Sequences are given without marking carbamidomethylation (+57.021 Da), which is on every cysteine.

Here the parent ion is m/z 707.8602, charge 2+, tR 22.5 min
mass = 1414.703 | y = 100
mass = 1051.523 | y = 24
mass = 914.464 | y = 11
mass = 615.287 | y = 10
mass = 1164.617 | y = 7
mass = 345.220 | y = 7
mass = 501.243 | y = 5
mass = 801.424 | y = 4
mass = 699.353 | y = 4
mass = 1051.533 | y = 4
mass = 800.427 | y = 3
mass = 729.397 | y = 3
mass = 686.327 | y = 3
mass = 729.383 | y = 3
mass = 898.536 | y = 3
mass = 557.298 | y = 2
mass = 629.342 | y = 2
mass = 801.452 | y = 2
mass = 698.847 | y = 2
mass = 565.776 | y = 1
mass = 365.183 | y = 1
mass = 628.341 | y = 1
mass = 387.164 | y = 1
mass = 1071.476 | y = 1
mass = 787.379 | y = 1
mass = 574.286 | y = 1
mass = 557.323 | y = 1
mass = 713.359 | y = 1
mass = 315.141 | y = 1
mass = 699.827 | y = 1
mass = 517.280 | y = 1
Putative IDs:
#1 SYIHNATAPDLGR (prob. 0.99)
Calculated mass: 1413.7001 Da
Error: +4.1 ppm
Explained intensity: 87%
Bonds covered: 8 of 12
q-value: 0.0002
Taxon: Caulobacter vibrioides
Observed mass: 1413.706 Da
Explained peaks:
mz,ion
345.220,y(3)
501.243,b(4)
557.298,y(5)
574.286,y(11)-17^2+
615.287,b(5)
628.341,y(6)
686.327,b(6)
698.847,p-18^2+
699.353,p-17^2+
729.383,y(7)
787.379,b(7)
800.427,y(8)
914.464,y(9)
1051.523,y(10)
1164.617,y(11)
1414.703,p

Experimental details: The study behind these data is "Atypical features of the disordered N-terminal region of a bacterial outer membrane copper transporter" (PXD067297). The sample analysed here came from Caulobacter vibrioides NA1000. Sample details: strain: NA1000; medium: PYE. Proteolytic enzyme: trypsin. Measured on timsTOF Pro.